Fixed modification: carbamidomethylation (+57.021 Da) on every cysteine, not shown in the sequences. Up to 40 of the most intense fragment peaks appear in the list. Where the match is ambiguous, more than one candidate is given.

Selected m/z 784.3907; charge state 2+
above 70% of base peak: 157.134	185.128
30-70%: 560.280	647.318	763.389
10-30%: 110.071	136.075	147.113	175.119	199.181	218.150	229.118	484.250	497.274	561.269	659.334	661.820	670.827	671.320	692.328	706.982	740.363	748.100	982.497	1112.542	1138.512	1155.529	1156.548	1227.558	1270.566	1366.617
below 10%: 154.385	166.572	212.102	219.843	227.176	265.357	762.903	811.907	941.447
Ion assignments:
y1 147.113
y2 218.150
y4 484.250
y5 647.318
y9 1155.529
y10 1270.566
y11^2 692.328
b2 185.128
y9-17 1138.512
y11-17 1366.617
y12-17^2 740.363
a2 157.134
internal LL-28 199.181
internal LL 227.176
internal LD 229.118
imm. H 110.071
imm. Y 136.075
Top hit: ALLDSSYK(carb)YHEAK
Assignment confidence: 85%
Modifications: carbamylation on K8
Monoisotopic mass: 1566.7678 Da
Backbone bonds with an ion: 7 of 12
Organism: Pseudomonas aeruginosa
Stretches of unproven order: A1-L2, S5-K8, H10-E11

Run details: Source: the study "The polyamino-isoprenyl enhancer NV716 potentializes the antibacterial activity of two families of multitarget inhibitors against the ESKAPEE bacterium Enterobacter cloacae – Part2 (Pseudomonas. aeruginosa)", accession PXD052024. Organism(s): Pseudomonas aeruginosa BWHPSA046. Experimental condition: strain: PAO1; material: total cell lysate; extract: streptavidin enrichment of desthiobiotin-clicked proteins. For digestion, trypsin was used. Data were collected on Q Exactive Plus. Fragment peaks have been charge-reduced to 1+ wherever their charge could be determined.